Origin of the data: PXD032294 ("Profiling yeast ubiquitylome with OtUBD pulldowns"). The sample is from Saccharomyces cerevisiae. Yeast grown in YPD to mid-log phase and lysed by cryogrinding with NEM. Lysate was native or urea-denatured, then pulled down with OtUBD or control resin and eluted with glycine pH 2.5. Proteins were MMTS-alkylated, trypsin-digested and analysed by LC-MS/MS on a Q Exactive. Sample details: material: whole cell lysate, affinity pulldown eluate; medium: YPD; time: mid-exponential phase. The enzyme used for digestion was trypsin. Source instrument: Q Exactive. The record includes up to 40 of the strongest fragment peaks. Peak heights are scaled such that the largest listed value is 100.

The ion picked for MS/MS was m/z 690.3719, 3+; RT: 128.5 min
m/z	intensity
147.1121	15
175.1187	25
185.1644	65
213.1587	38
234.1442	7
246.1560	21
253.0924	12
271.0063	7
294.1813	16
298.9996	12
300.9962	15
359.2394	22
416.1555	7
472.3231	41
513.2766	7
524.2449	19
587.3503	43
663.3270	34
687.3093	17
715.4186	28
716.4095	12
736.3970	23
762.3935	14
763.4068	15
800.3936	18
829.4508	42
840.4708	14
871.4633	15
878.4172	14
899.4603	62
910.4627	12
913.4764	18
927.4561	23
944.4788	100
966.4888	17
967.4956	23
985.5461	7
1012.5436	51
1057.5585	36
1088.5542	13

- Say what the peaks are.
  [(175.1187, "y1 +R"), (246.1560, "y2 +A"), (359.2394, "y3 +I"), (472.3231, "y4 +L"), (587.3503, "y5 +D"), (294.1813, "y5++"), (829.4508, "y7 +NQ"), (944.4788, "y8 +N(deam)"), (1057.5585, "y9 +L"), (213.1587, "b2 +VL"), (736.3970, "b7"), (899.4603, "b8 +Y"), (1012.5436, "b9 +I"), (927.4561, "y8-NH3"), (185.1644, "a2"), (871.4633, "a8"), (253.0924, "internal-HD"), (416.1555, "internal-HDY")]

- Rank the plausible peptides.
  VLASLHDYILN(deam)NQDLIAR [98%]